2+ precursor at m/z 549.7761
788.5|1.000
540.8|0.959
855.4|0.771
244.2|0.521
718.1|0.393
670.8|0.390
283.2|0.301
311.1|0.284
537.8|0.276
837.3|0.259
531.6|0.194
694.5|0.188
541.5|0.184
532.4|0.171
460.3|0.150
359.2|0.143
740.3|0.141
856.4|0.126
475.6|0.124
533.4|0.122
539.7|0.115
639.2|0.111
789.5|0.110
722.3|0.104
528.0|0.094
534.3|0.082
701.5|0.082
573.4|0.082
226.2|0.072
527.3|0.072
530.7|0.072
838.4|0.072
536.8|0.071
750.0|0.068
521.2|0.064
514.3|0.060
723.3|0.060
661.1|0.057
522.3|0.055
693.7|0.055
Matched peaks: y2 +PK = 244.2; y3 +D = 359.2; y4 +T = 460.3; y5 +L = 573.4; y6 +Q = 701.5; y7 +S = 788.5; b2 +FY = 311.1; b5 +SQL = 639.2; b6 +T = 740.3; b7 +D = 855.4; y2-H2O = 226.2; b6-H2O = 722.3; b7-H2O = 837.3; a2 = 283.2; precursor-H2O++ = 540.8; y7 13C = 789.5; b7 13C = 856.4
First choice: FYSQLTDPK
P(correct): 0.99
Modifications: none | Chemical formula: C51H75N11O16 | Calculated monoisotopic mass: 1097.5393 Da | Error: -1.5 ppm | Share of listed intensity explained: 63% | Bonds covered: 6 of 8 | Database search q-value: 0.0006 | Measured neutral mass: 1097.538 Da | Order not fixed by the main ion series: F1-Y2, P8-K9

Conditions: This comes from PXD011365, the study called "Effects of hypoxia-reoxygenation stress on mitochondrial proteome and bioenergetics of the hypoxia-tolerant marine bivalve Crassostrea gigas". The sample under study is from Magallana gigas. Sample conditions: material: gill mitochondria. The proteins were cleaved with trypsin. The data were collected using CID fragmentation. Fragment tolerance: 0.5 m/z.